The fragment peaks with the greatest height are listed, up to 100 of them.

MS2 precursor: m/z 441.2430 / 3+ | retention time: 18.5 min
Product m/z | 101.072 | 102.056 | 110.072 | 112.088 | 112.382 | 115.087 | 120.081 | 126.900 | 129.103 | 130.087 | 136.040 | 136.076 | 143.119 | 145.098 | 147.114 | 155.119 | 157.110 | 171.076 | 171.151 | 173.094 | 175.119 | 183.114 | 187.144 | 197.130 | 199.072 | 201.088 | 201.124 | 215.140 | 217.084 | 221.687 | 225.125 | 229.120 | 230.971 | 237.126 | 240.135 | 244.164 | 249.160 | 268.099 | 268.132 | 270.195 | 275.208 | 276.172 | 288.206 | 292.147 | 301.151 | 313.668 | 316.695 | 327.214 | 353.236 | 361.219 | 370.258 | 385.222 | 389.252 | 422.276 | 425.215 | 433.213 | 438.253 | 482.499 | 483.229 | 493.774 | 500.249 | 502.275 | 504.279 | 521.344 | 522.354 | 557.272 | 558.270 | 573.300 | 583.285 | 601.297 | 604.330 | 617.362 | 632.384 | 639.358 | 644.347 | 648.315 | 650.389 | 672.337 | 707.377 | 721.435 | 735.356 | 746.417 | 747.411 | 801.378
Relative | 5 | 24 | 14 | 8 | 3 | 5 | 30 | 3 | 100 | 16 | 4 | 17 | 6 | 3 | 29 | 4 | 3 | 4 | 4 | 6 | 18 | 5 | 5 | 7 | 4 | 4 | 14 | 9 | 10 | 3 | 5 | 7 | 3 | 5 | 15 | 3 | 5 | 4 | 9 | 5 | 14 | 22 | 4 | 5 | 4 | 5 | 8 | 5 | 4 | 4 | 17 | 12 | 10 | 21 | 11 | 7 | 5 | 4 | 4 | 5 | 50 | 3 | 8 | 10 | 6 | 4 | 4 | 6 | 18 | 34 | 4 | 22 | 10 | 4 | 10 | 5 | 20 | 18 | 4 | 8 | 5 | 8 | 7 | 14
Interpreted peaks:
102.056 imm. E
112.088 imm. R-NH3
120.081 imm. F
129.103 y1-H2O
130.087 y1-NH3
147.114 y1
270.195 b2
275.208 y2
292.147 b5-H2O++
301.151 b5++
316.695 y5-H2O++
361.219 y6++
385.222 b3
422.276 y3
483.229 b4-NH3
500.249 b4
521.344 y4
573.300 a5
583.285 b5-H2O
601.297 b5
632.384 y5-H2O
650.389 y5
672.337 b6
721.435 y6
801.378 b7
Possible sequences:
1. RLDDTAEVFKK - 99%
Calculated monoisotopic mass: 1320.7038 Da
Share of listed intensity explained: 54%
Cleavages seen: 9 of 10
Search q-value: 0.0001
Source protein: GTP:AMP phosphotransferase, mitochondrial (ADK2, P26364)
Position in protein: 178-188
Taxon: Saccharomyces cerevisiae
Measured neutral mass: 1320.707 Da
Residues the ladder does not order: R1-L2

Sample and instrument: The sample analysed here came from Saccharomyces cerevisiae. Sample conditions: material: mitochondria; genotype: fmp40 deletion; method: Orbitrap Exploris 480, DDA positive mode. Proteins were subjected to digestion with trypsin. Fragment ions were generated by HCD.